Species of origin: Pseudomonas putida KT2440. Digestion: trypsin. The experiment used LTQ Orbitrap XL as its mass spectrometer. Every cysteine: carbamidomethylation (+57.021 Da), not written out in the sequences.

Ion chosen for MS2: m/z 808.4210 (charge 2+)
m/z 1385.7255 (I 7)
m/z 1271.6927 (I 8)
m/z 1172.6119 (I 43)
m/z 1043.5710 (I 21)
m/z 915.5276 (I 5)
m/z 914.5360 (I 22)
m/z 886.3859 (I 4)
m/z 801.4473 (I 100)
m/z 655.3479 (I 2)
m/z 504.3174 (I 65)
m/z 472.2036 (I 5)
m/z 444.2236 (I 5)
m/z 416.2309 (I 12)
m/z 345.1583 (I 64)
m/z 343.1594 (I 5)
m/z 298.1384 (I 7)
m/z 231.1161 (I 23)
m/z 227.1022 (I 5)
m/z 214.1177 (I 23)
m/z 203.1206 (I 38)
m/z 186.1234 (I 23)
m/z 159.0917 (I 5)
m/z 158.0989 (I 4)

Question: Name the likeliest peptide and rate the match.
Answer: MVNVEELPAEPFLK, very high, 99%

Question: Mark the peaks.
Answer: internal VN-CO = 186.1234, a2 = 203.1206, internal VN = 214.1177, internal EP = 227.1022, b2 = 231.1161, internal PAE = 298.1384, internal NVE = 343.1594, b3 = 345.1583, a4 = 416.2309, b4 = 444.2236, internal NVEE = 472.2036, y4 = 504.3174, y7 = 801.4473, y8 = 914.5360, y9 = 1043.5710, y10 = 1172.6119, y11 = 1271.6927, y12 = 1385.7255